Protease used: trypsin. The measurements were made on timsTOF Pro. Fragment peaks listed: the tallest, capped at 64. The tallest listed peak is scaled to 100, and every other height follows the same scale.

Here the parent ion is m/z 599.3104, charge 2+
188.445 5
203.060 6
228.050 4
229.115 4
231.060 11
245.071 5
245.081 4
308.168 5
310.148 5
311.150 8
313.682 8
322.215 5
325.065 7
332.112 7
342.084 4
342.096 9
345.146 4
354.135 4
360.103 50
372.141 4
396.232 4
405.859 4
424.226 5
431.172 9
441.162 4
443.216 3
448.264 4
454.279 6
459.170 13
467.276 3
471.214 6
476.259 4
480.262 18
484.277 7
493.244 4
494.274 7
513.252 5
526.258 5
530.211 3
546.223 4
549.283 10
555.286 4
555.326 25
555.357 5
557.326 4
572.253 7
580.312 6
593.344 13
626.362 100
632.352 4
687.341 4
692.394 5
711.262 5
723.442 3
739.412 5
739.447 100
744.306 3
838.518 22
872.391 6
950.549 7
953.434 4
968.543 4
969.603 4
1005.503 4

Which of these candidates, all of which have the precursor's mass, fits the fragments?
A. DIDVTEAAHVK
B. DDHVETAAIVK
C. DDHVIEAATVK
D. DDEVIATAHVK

Candidate D.

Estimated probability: 0.99
Peaks accounted for: y4 = 454.279 | y5 = 555.326 | y6 = 626.362 | y6^2 = 313.682 | y7 = 739.447 | y8 = 838.518 | y9^2 = 484.277 | b2 = 231.060 | b3 = 360.103 | b4 = 459.170 | b5 = 572.253 | b10^2 = 526.258 | y9-NH3 = 950.549 | b3-H2O = 342.096 | b4-H2O = 441.162 | a3 = 332.112 | TAH internal = 310.148